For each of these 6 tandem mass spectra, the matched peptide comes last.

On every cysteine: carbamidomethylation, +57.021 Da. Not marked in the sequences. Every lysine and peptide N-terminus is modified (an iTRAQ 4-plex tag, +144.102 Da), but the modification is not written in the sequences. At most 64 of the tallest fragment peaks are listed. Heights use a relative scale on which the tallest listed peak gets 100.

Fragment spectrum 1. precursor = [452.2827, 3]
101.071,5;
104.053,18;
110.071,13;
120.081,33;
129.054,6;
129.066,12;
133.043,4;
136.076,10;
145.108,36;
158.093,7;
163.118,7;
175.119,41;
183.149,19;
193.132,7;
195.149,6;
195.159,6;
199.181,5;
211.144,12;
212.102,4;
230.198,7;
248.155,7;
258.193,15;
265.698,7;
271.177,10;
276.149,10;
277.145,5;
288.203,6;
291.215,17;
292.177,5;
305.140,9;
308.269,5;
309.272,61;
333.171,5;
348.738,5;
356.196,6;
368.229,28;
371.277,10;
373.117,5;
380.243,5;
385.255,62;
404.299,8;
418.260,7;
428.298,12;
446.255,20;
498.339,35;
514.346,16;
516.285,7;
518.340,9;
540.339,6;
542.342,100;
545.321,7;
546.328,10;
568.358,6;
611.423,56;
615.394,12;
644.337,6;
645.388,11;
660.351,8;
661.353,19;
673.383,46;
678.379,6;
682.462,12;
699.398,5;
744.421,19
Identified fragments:
175.119	y1 +R
288.203	y2 +L
385.255	y3 +P
193.132	y3++
498.339	y4 +L
611.423	y5 +L
682.462	y6 +A
258.193	b1 +L
371.277	b2 +I
428.298	b3 +G
542.342	b4 +N
673.383	b5 +M
744.421	b6 +A
158.093	y1-NH3
271.177	y2-NH3
368.229	y3-NH3
230.198	a1
514.346	a4
645.388	a5
183.149	int(LP-CO)
211.144	int(LP)
104.053	M immonium
145.108	tag ion
Best match: LIGNMALLPLR
Certainty: confident, 99%

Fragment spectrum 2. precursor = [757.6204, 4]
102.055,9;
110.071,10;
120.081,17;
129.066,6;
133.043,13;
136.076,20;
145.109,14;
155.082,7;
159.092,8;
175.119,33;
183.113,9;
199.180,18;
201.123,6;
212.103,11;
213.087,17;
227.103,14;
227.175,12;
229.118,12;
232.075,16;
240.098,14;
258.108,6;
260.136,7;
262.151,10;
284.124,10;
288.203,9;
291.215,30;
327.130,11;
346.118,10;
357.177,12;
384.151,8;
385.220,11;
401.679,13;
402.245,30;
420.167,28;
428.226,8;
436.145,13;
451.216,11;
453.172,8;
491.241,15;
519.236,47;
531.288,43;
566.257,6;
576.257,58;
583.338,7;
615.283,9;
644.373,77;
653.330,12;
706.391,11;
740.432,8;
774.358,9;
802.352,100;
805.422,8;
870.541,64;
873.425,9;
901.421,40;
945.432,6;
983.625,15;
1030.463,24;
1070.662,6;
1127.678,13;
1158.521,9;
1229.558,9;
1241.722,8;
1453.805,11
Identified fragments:
175.119	y1 +R
288.203	y2 +L
402.245	y3 +N
531.288	y4 +E
644.373	y5 +L
870.541	y7 +IL
983.625	y8 +I
1070.662	y9 +S
1127.678	y10 +G
1241.722	y11 +N
1453.805	y13 +PD
260.136	b1 +D
420.167	b2 +C
519.236	b3 +V
576.257	b4 +G
802.352	b6 +PE
901.421	b7 +V
1030.463	b8 +E
1158.521	b9 +Q
1229.558	b10 +A
385.220	y3-NH3
740.432	y6-NH3
491.241	a3
774.358	a6
873.425	a7
155.082	int(GP)
183.113	int(SI-H2O)
199.180	int(II-CO)
201.123	int(SI)
212.103	int(NP)
213.087	int(PD)
227.103	int(PE)
227.175	int(II)
229.118	int(EV)
232.075	int(AC)
240.098	int(EQ-H2O)
258.108	int(EQ)
284.124	int(GPE)
327.130	int(NPD)
346.118	int(CAN)
357.177	int(VEQ)
384.151	int(PDNG)
102.055	E immonium
133.043	C(cam) immonium
145.109	tag ion
Best match: DCVGPEVEQACANPDNGSIILLENLR
Certainty: confident, 99%

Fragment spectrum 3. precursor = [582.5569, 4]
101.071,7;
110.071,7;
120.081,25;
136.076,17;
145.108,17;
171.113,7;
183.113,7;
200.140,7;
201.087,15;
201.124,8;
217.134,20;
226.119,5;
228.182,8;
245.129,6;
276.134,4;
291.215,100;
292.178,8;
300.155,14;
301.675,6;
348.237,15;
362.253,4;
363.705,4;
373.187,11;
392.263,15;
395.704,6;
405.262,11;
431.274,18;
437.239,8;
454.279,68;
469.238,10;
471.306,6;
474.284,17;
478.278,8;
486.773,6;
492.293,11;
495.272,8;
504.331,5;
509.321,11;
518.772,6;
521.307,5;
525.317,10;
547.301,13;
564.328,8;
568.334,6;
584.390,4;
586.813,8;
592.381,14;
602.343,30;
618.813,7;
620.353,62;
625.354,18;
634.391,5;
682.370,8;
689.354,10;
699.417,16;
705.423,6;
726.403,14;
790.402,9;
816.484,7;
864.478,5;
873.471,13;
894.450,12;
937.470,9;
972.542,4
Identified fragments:
291.215	y1 +K
348.237	y2 +G
495.272	y3 +M[Oxidation]
689.354	y5 +GH
790.402	y6 +T
395.704	y6++
937.470	y7 +F
469.238	y7++
518.772	y8++ +V
618.813	y10++ +AE
292.178	b1 +F
405.262	b2 +L
492.293	b3 +S
620.353	b4 +Q
864.478	b6 +PF
431.274	y3-CH4SO
568.334	y4-CH4SO
625.354	y5-CH4SO
726.403	y6-CH4SO
363.705	y6-CH4SO++
873.471	y7-CH4SO
437.239	y7-CH4SO++
972.542	y8-CH4SO
486.773	y8-CH4SO++
586.813	y10-CH4SO++
474.284	b3-H2O
602.343	b4-H2O
171.113	int(VA)
183.113	int(LS-H2O)
201.087	int(AE)
201.124	int(LS)
217.134	int(PF-CO)
226.119	int(QP)
245.129	int(PF)
276.134	int(FQ)
300.155	int(VAE)
373.187	int(QPF)
101.071	Q immonium
110.071	H immonium
120.081	F immonium
145.108	tag ion
Best match: FLSQPFQVAEVFTGHM[Oxidation]GK
Certainty: confident, 99%

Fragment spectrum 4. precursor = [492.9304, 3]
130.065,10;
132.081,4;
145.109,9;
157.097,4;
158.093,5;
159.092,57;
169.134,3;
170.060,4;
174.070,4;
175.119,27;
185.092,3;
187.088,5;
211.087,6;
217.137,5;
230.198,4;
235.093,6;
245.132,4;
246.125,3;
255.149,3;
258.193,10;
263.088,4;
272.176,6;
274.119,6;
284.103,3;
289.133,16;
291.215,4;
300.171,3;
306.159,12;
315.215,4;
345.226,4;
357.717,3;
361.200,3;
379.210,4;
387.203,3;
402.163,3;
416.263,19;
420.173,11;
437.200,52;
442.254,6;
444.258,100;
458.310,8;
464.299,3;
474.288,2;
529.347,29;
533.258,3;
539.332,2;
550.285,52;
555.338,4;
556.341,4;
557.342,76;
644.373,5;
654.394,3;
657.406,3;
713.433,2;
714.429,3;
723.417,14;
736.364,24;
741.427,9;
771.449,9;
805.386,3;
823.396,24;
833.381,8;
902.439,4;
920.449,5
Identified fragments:
175.119	y1 +R
306.159	y2 +M
437.200	y3 +M
550.285	y4 +I
736.364	y5 +W
823.396	y6 +S
920.449	y7 +P
258.193	b1 +L
315.215	b2 +G
444.258	b3 +E
557.342	b4 +L
654.394	b5 +P
741.427	b6 +S
158.093	y1-NH3
289.133	y2-NH3
420.173	y3-NH3
533.258	y4-NH3
805.386	y6-H2O
902.439	y7-H2O
539.332	b4-H2O
723.417	b6-H2O
230.198	a1
416.263	a3
529.347	a4
713.433	a6
157.097	int(PS-CO)
185.092	int(PS)
217.137	int(IM-CO)
235.093	int(MM-CO)
245.132	int(IM)
246.125	int(SW-CO)
263.088	int(MM)
272.176	int(WI-CO)
274.119	int(SW)
300.171	int(WI)
387.203	int(SWI)
159.092	W immonium
145.109	tag ion
Best match: LGELPSWIMMR
Certainty: confident, 99%

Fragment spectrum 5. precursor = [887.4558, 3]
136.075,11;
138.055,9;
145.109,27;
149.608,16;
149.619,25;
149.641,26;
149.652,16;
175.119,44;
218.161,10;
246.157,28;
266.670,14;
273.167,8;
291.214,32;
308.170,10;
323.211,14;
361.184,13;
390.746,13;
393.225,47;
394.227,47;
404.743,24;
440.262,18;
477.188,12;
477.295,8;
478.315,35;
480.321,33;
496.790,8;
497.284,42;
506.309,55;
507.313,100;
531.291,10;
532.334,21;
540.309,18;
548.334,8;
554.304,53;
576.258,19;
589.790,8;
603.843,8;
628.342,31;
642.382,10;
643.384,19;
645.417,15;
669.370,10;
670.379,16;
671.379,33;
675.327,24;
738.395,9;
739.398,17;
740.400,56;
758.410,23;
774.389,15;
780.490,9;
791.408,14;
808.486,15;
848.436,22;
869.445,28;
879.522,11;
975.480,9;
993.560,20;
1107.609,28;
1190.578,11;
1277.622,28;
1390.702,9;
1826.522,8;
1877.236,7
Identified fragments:
175.119	y1 +R
361.184	y3 +AD
531.291	y5 +GI
628.342	y6 +P
791.408	y7 +Y
532.334	b2 +KD
266.670	b2++
645.417	b3 +L
323.211	b3++
808.486	b4 +Y
404.743	b4++
879.522	b5 +A
440.262	b5++
993.560	b6 +N
497.284	b6++
1107.609	b7 +N
554.304	b7++
603.843	b8++ +V
774.389	y7-NH3
1190.578	y12-CH4SO
1390.702	y14-CH4SO
780.490	a4
136.075	Y immonium
145.109	tag ion
Best match: KDLYANNVLSGGTTM[Oxidation]YPGIADR
Certainty: confident, 99%

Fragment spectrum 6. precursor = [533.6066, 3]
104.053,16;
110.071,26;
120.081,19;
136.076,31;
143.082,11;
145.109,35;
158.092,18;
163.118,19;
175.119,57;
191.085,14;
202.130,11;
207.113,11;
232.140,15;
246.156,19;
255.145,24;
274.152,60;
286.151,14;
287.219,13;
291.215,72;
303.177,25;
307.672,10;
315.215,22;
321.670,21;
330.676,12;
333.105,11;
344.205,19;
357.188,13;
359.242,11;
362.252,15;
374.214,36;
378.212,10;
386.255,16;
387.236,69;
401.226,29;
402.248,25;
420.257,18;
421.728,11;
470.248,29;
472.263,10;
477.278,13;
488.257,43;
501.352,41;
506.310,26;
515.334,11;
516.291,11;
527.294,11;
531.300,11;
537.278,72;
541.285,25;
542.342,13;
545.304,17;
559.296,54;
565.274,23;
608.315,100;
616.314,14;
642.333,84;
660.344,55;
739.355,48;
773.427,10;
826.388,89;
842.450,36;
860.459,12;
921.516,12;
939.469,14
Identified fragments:
175.119	y1 +R
246.156	y2 +A
303.177	y3 +G
374.214	y4 +A
537.278	y5 +Y
608.315	y6 +A
739.355	y7 +M
826.388	y8 +S
939.469	y9 +L
344.205	b3 +AGA
401.226	b4 +G
488.257	b5 +S
559.296	b6 +A
660.344	b7 +T
773.427	b8 +L
860.459	b9 +S
158.092	y1-NH3
286.151	y3-NH3
357.188	y4-NH3
541.285	b6-H2O
642.333	b7-H2O
842.450	b9-H2O
531.300	a6
104.053	M immonium
136.076	Y immonium
145.109	tag ion
Best match: AGAGSATLSMAYAGAR
Certainty: confident, 99%

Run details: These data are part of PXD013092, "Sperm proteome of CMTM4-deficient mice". The biological material was derived from Mus musculus. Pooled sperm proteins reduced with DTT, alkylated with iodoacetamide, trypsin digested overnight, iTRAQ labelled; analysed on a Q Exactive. The peptides come from proteins digested with trypsin. The measurements were made on Q Exactive.